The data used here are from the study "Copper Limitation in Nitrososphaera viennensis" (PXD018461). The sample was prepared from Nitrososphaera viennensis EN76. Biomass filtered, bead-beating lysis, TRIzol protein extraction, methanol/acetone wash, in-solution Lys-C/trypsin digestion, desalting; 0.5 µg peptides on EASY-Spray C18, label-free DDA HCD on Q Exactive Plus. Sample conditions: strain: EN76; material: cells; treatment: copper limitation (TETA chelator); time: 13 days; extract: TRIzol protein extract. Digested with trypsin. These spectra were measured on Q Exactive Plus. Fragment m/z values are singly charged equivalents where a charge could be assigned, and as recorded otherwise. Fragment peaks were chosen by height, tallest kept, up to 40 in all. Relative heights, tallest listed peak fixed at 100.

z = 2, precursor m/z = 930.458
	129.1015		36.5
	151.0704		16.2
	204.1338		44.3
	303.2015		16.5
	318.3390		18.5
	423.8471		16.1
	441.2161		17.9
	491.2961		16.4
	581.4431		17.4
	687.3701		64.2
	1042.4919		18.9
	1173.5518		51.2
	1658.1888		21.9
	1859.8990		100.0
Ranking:
1. SVDRNGNLWMPESAVGK: 90%
Modifications: none; Monoisotopic mass: 1858.8996 Da; Share of listed intensity explained: 77%; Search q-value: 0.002; Source protein: Copper resistance protein CopC/CopD (NVIE_014310, A0A060HR63); Location: 764-780; Organism: Nitrososphaera viennensis; Observed mass: 1858.901 Da; Cleavage: one end was not made by the enzyme
What each peak is:
- y2, 204.13
- y3, 303.20
- y7, 687.37
- b9, 1042.49
- b10, 1173.55
- y1-H2O, 129.10
- b4-NH3, 441.22
- precursor, 1859.90